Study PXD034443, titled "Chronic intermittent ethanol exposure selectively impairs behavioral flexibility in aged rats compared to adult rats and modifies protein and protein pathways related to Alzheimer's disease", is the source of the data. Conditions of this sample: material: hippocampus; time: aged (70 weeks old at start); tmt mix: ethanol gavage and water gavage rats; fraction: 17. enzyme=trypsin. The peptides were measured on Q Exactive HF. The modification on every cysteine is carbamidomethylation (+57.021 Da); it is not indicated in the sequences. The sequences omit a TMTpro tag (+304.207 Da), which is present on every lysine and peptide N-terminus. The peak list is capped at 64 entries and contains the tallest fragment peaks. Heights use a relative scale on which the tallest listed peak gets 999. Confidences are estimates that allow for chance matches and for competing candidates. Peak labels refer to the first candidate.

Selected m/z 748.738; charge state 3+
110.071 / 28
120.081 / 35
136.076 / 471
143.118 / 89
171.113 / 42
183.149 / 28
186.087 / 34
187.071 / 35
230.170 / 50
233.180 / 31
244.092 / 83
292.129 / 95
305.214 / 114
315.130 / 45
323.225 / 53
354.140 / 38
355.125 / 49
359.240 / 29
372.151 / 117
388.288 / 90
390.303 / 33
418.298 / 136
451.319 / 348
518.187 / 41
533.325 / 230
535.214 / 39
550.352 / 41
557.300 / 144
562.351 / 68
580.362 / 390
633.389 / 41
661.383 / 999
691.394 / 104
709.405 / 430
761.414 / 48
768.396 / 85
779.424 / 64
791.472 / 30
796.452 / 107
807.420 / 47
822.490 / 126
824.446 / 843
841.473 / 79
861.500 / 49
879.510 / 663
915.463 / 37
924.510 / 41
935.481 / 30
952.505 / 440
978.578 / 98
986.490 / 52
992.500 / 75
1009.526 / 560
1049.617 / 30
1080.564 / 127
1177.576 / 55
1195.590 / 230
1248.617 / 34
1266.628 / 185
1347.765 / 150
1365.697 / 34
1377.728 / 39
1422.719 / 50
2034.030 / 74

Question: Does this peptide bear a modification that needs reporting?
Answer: None.

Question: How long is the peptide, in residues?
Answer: The peptide has 15 residues.

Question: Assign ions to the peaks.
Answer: y1 +K (451.319); y2 +E (580.362); y3 +E (709.405); y4 +L (822.490); y5 +G (879.510); y6 +V (978.578); y7 +A (1049.617); b1 +I (418.298); b2 +D (533.325); b3 +Q (661.383); b4 +Y (824.446); b5 +Q (952.505); b6 +G (1009.526); b7 +A (1080.564); b8 +D (1195.590); b9 +A (1266.628); b10 +V (1365.697); b11 +G (1422.719); y2-H2O (562.351); y3-H2O (691.394); y5-H2O (861.500); b4-NH3 (807.420); b5-NH3 (935.481); b6-NH3 (992.500); b8-H2O (1177.576); b9-H2O (1248.617); a1 (390.303); a3 (633.389); a4 (796.452); a5 (924.510); int. AV-CO (143.118); int. AV (171.113); int. QG (186.087); int. AD (187.071); int. DQ (244.092); int. QY (292.129); int. GADA (315.130); int. QGAD (372.151); int. DQYQ (535.214); Imm-Y (136.076); tag ion (305.214)

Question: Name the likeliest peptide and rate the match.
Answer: IDQYQGADAVGLEEK - very strong

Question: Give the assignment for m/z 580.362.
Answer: Assignment for m/z 580.362: y2, i.e. the last 2 residues (EK), charge 1+.

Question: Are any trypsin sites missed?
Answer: There are none.

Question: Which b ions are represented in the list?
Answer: b1, b2, b3, b4, b5, b6, b7, b8, b9, b10 and b11.